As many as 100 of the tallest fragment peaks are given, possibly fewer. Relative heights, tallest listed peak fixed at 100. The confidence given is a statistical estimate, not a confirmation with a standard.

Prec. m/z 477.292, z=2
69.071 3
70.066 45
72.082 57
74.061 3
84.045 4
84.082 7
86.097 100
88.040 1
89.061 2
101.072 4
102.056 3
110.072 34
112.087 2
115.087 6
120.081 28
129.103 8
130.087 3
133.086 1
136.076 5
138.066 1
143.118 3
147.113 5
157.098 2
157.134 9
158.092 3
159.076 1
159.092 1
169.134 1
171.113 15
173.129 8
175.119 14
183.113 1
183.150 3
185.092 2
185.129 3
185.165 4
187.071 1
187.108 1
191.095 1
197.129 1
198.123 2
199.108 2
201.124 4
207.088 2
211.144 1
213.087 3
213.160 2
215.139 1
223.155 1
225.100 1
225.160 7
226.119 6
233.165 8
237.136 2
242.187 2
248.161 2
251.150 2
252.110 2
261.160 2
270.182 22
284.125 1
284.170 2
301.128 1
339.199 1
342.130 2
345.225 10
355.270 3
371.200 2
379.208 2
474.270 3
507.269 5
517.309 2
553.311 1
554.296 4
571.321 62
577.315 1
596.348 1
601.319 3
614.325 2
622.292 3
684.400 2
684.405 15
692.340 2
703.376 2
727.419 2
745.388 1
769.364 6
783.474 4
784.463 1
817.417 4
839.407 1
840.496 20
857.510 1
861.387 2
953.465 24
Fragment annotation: 175.119 (y1+), 345.225 (y3+), 474.270 (y4+), 571.321 (y5+), 684.405 (y6+), 783.474 (y7+), 840.496 (y8+), 171.113 (b2+), 270.182 (b3+), 158.092 (y1-NH3+), 553.311 (y5-H2O+), 554.296 (y5-NH3+), 143.118 (a2+), 242.187 (a3+), 129.103 (int. GV-CO), 157.098 (int. GV), 159.076 (int. EG-CO), 183.150 (int. LP-CO), 185.165 (int. VL-CO), 187.071 (int. EG), 211.144 (int. LP), 213.160 (int. VL), 284.125 (int. PEG), 70.066 (imm P), 72.082 (imm V), 84.045 (imm E-H2O), 86.097 (imm L/I), 102.056 (imm E), 112.087 (imm R-NH3)
Candidate sequences:
1. IGVLPEGLR (99%)
Modified residues: none
Theoretical neutral mass: 952.5706 Da
Matched intensity: 62%
Bond coverage: 7 of 8
Source protein: Daunorubicin/doxorubicin resistance ATP-binding protein DrrA (drrA6, A0ABY3YZZ7)
Residues: 107-115
Residues whose order the peaks leave open: G7-L8

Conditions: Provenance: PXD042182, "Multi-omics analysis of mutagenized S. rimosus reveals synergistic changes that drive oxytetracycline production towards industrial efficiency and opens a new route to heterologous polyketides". Taxon: Streptomyces rimosus subsp. rimosus. Experimental condition: material: cells. Digestion: trypsin. Instrument = Q Exactive HF. Charge deconvolution was applied to those fragments whose charge was readable.